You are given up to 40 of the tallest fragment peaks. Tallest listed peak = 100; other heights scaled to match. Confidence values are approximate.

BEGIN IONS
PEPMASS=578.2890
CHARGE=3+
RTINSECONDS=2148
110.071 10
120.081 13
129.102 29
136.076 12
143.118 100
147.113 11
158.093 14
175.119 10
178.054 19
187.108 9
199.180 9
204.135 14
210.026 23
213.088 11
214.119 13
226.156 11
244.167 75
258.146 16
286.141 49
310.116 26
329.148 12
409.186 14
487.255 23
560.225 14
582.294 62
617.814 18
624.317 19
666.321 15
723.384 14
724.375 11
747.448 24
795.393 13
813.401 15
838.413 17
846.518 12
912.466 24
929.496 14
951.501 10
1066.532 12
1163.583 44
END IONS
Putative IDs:
1. [+57.0215]-LDVNAPDIDVHGPEGK - 0.35
2. LD[+57.0215]VNAPDIDVHGPEGK - 0.35
3. another sequence or form - 0.30
The fragments leave the site open.
Measured neutral mass: 1731.845 Da
Peaks accounted for (first sequence):
mz,ion
143.118,a1
582.294,y11^2+
286.141,b2
1163.583,y11
129.102,y1-18
487.255,y5
624.317,y6
617.814,y12^2+
838.413,y8
258.146,a2
666.321,y13-17^2+
204.135,y2
409.186,internal-DVHG
723.384,y7
214.119,internal-VN
329.148,internal-DVN
1066.532,y10
147.113,y1
724.375,y14^2+
213.088,internal-PD
110.071,immonium H
951.501,y9
187.108,y2-17

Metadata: This one is from Mus musculus. Conditions of this sample: material: keratinocytes; genotype: Cre-inducible TurboID-MAP3K1 transgenic. Cleavage enzyme: trypsin. Spectra were recorded on Orbitrap Eclipse using HCD fragmentation.